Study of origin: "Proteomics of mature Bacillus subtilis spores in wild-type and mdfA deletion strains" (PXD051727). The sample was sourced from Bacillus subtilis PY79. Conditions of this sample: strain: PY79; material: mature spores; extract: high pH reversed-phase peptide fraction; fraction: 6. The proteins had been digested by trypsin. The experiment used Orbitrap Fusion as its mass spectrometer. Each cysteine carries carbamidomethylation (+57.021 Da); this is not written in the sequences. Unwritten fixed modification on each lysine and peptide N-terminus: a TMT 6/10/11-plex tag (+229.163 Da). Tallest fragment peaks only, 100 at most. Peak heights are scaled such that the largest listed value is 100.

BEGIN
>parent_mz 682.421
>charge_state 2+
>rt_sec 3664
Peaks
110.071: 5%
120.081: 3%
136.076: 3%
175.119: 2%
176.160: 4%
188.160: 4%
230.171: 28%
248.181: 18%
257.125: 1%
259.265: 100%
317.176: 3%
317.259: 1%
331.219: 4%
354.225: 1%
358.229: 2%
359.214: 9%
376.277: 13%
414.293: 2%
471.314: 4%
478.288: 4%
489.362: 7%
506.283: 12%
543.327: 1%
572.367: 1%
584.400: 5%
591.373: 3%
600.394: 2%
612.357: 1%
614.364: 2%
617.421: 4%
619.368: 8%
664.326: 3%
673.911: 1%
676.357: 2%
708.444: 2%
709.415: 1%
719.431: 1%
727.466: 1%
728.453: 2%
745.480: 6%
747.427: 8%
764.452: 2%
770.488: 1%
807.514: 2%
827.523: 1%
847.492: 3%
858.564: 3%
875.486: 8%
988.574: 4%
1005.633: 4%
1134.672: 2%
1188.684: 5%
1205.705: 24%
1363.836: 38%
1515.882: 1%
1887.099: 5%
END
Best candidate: EFIQQLK
Probability: 0.99
PTMs: only the fixed ones | Monoisotopic mass: 1362.8277 Da | Bond coverage: 6 of 6 | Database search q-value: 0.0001 | Source protein: ABC transporter ATP-binding protein NatA (natA, P46903) | Organism: Bacillus subtilis | Precursor neutral mass: 1362.827 Da
Annotation: [(120.081, "imm F"), (230.171, "tag ion"), (331.219, "a1"), (359.214, "b1"), (376.277, "y1"), (478.288, "a2"), (489.362, "y2"), (506.283, "b2"), (591.373, "a3"), (600.394, "y3-NH3"), (617.421, "y3"), (619.368, "b3"), (673.911, "parent-NH3++"), (719.431, "a4"), (727.466, "y4-H2O"), (728.453, "y4-NH3"), (745.480, "y4"), (747.427, "b4"), (847.492, "a5"), (858.564, "y5"), (875.486, "b5"), (988.574, "b6"), (1005.633, "y6"), (1363.836, "parent")]